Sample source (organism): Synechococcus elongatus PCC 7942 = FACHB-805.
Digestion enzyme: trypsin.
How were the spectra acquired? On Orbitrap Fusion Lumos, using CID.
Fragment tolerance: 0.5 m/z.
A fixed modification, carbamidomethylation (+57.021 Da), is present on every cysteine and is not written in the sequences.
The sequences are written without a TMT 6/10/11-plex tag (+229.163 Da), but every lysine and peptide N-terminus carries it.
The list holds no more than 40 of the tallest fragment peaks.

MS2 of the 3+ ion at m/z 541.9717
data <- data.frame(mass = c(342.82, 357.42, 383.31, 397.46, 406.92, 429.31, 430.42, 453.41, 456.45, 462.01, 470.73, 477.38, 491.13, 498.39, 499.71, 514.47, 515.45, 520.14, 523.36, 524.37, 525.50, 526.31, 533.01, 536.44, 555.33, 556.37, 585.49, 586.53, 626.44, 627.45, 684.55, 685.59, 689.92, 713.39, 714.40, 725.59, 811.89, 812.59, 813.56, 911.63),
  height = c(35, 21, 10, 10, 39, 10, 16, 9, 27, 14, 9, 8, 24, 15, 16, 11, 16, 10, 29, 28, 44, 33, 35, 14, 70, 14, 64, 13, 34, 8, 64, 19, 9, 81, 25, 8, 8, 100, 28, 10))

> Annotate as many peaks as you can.
357.42: y7(2+)
383.31: y3
406.92: y8(2+)
456.45: b6(2+)
462.01: y9-H2O(2+)
470.73: y9(2+)
491.13: b7-H2O(2+)
498.39: y4
555.33: y5
556.37: y5+i
585.49: b3
586.53: b3+i
626.44: y6
627.45: y6+i
684.55: b4
685.59: b4+i
689.92: b11(2+)
713.39: y7
714.40: y7+i
725.59: b12(2+)
812.59: b5 or y8
911.63: b6

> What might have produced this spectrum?
LELVQVSAGDHAR 0.99